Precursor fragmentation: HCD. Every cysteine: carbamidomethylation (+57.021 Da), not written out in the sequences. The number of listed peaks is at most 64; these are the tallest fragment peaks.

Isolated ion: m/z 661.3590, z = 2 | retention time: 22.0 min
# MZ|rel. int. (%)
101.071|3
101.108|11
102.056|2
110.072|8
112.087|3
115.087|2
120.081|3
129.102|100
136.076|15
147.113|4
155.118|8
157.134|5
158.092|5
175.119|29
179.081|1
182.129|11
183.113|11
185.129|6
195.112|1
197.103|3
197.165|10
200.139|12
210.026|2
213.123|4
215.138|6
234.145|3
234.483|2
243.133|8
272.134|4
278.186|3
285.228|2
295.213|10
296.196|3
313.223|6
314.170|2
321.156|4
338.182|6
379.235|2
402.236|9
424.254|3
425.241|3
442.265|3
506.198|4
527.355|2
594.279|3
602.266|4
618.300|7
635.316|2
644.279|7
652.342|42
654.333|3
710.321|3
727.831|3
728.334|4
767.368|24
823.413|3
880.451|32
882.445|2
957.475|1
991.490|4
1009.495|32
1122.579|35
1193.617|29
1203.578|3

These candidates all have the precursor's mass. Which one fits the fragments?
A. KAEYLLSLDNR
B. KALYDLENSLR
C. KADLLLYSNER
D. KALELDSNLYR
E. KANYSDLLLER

(D)
Ion matches (b and y): 4 for A, 6 for B, 4 for C, 11 for D and 4 for E.

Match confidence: secure
Ions assigned: 101.108 -> a1, 102.056 -> immonium E, 112.087 -> immonium R-NH3, 136.076 -> immonium Y, 157.134 -> int. AL-CO, 158.092 -> y1-NH3, 175.119 -> y1, 182.129 -> b2-H2O, 183.113 -> b2-NH3, 185.129 -> int. AL, 200.139 -> b2, 215.138 -> int. LE-CO, 243.133 -> int. LE, 285.228 -> a3, 295.213 -> b3-H2O, 296.196 -> b3-NH3, 313.223 -> b3, 314.170 -> int. ALE, 321.156 -> y2-NH3, 338.182 -> y2, 424.254 -> b4-H2O, 425.241 -> b4-NH3, 442.265 -> b4, 635.316 -> y5-NH3, 652.342 -> y5, 767.368 -> y6, 880.451 -> y7, 991.490 -> y8-H2O, 1009.495 -> y8, 1122.579 -> y9, 1193.617 -> y10